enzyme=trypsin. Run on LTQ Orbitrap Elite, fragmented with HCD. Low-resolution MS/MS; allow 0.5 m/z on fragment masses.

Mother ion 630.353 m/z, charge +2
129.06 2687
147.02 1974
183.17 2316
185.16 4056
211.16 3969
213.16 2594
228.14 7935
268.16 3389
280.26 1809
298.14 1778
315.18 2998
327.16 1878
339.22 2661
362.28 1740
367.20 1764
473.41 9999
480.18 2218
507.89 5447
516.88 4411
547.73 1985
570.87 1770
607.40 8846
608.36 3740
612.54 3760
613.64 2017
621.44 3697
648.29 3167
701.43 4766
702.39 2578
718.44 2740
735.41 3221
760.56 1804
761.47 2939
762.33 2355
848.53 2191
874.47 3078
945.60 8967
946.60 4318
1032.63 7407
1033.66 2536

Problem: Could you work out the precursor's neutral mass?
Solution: Multiplying (m/z − 1.00728) by 2 gives a neutral mass of 1258.691 Da.

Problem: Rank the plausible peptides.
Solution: {"LNSPIQPYTVK": "secure, 99%"}

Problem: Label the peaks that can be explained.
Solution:
mz,ion
129.06,y1-18
147.02,y1
211.16,b2-17
228.14,b2
298.14,b3-17
315.18,b3
473.41,y8(2+)
516.88,y9(2+)
607.40,y5
608.36,y5 iso1
621.44,parent-18(2+)
718.44,y6-17
735.41,y6
848.53,y7
945.60,y8
946.60,y8 iso1
1032.63,y9
1033.66,y9 iso1

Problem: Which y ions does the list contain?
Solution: y1, y5, y6, y7, y8 and y9.